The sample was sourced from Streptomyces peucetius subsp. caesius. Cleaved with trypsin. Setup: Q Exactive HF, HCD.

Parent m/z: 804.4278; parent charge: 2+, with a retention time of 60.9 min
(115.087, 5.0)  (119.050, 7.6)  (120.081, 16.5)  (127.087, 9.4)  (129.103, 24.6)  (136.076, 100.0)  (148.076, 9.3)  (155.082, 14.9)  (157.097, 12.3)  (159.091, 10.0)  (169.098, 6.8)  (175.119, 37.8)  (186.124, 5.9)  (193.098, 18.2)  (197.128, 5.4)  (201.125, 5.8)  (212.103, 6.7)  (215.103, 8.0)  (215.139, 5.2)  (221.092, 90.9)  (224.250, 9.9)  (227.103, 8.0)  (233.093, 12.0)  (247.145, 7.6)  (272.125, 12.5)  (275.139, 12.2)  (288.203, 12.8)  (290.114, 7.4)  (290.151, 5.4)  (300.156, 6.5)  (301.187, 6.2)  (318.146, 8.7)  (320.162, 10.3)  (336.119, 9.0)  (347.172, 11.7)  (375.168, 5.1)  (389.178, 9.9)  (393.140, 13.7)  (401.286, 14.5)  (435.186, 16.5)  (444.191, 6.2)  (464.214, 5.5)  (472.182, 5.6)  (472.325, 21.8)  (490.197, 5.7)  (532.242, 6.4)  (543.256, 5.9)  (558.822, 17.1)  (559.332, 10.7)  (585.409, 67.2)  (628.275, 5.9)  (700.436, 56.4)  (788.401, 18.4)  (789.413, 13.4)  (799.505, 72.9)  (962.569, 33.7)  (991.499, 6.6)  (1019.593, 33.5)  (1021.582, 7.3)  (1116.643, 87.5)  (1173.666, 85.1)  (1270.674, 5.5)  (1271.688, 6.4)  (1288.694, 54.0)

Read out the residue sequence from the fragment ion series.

The precursor ion (m/z 804.4278, charge 2+) has a neutral mass of 1606.841 Da.

y series, read from the C-terminus, beginning at water plus a proton (19.018):
y1 175.119: +156.101 = R
y2 288.203: +113.084 = L/I
y3 401.286: +113.083 = L/I
y4 472.325: +71.039 = A
y5 585.409: +113.084 = L/I
y6 700.436: +115.027 = D
y7 799.505: +99.069 = V
y8 962.569: +163.064 = Y
y9 1019.593: +57.024 = G
y10 1116.643: +97.050 = P
y11 1173.666: +57.023 = G
y12 1288.694: +115.028 = D
Between the last y ion and the whole peptide (MH+): 319.15 = possibly R + Y (order not shown)

b series, reading in from the N-terminus, initial value a proton (1.007):
b2 221.092: +220.085 = possibly G + Y (order not shown)
b3 320.162: +99.070 = V
b4 435.186: +115.024 = D

Sequence with mass gaps: [220.085]VDGPGYVDLALLR. L stands for leucine or isoleucine, which have the same mass.

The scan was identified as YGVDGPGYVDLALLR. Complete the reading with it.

The gap of 220.085 is YG, calculated 220.085.
The peptide's calculated mass is 1606.836 Da.

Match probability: 99%
Identified fragments: y1 (175.119); y2 (288.203); y3 (401.286); y4 (472.325); y5 (585.409); y6 (700.436); y7 (799.505); y8 (962.569); y9 (1019.593); y10 (1116.643); y10(2+) (558.822); y11 (1173.666); y12 (1288.694); b2 (221.092); b3 (320.162); b4 (435.186); y12-H2O (1270.674); b7-H2O (628.275); a2 (193.098); int. GP-CO (127.087); int. GV-CO (129.103); int. GP (155.082); int. GV (157.097); int. GPG (212.103); int. VD (215.103); int. GVD (272.125); int. DLA (300.156); int. PGY (318.146); int. GPGY (375.168); int. PGYVD (532.242); imm Y (136.076); y12-H2O+i (1271.688)